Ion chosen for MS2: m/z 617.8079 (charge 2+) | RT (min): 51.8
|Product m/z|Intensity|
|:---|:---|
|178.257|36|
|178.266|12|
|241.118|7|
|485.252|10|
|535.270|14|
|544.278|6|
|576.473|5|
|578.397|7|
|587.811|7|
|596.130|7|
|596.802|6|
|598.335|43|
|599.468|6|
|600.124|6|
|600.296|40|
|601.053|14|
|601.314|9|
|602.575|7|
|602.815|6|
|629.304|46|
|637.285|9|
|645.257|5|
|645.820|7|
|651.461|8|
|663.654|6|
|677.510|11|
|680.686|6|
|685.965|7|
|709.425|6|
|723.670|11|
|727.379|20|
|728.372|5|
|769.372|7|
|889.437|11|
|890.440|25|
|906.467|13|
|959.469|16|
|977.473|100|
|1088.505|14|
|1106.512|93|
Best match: KESYELRYF (99%)
Mods: none
Explained intensity: 56%
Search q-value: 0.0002
Protein's organism: Homo sapiens
Order taken from the database: none
Ion assignments:
ion	m/z
y7	977.473
y8	1106.512
y4	598.335
y6	890.440
y5	727.379
y7-H2O	959.469
b8++	535.270
y8-H2O	1088.505
b7	906.467
b7-NH3	889.437
y3	485.252
b5	637.285
b2-NH3	241.118

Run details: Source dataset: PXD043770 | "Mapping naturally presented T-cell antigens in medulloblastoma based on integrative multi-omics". Sample source (organism): Homo sapiens. The spectra come from peptides that were not subjected to protease digestion. Instrument used: Orbitrap Fusion Lumos. Fragmentation used: CID.